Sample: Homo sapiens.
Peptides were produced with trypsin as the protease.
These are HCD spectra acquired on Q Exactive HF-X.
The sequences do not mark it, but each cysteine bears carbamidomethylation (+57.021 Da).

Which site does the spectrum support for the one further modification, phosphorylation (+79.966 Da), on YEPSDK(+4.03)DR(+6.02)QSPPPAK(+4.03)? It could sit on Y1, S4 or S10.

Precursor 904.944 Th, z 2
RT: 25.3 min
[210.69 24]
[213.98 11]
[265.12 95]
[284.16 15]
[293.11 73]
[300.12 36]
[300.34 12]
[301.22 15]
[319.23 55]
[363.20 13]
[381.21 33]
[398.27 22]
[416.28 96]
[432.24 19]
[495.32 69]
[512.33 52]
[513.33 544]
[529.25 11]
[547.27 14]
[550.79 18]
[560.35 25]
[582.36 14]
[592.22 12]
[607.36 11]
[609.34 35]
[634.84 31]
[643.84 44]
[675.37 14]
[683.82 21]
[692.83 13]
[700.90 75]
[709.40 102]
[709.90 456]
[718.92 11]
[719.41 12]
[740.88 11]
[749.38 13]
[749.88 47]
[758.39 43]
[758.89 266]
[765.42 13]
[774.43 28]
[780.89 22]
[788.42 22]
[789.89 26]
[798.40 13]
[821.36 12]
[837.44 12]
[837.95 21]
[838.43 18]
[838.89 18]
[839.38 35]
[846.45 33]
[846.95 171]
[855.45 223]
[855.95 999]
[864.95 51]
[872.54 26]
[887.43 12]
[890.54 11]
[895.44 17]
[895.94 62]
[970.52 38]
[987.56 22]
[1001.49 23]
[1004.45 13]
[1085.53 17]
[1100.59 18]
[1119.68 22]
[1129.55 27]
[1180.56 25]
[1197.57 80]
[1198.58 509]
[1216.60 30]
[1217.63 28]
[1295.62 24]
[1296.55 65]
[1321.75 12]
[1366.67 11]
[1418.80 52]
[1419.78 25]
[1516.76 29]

Putting the modification on S10 matches y10++ at 609.34, b7 at 839.38 and y8 at 970.52; putting it on S4 does not. On the basis of b2 at 293.11, y13++ at 758.89 and y8 at 970.52, the site that fits is S10, not Y1. The modification is on S10: YEPSDK(+4.03)DR(+6.02)QS(+79.97)PPPAK(+4.03).

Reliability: very strong, 99%
Peaks accounted for: 855.95 = prec-H3PO4++, 513.33 = y5, 1198.58 = b10-H3PO4, 709.90 = y13-H3PO4++, 758.89 = y13++, 416.28 = y4, 265.12 = a2, 293.11 = b2, 1296.55 = b10, 895.94 = prec-H2O++, 319.23 = y3, 1418.80 = y13-H3PO4, 749.88 = y13-H2O++, 970.52 = y8, 300.12 = int(PSD), 609.34 = y10++, 839.38 = b7, 1516.76 = y13, 774.43 = y14-H3PO4++, 1129.55 = b9, 872.54 = y8-H3PO4, 560.35 = y10-H3PO4++, 1295.62 = b11-H3PO4, 1001.49 = b8, 987.56 = y9-H3PO4, 780.89 = b14-H3PO4++, 398.27 = y4-H2O, 1119.68 = y10-H3PO4, 432.24 = int(PSDK(+4.03)), 1085.53 = y9, 301.22 = y3-H2O, 582.36 = y6-H3PO4, 547.27 = int(PSDK(+4.03)D), 363.20 = int(PPPA), 1321.75 = y12-H3PO4, 592.22 = b5, 821.36 = b7-H2O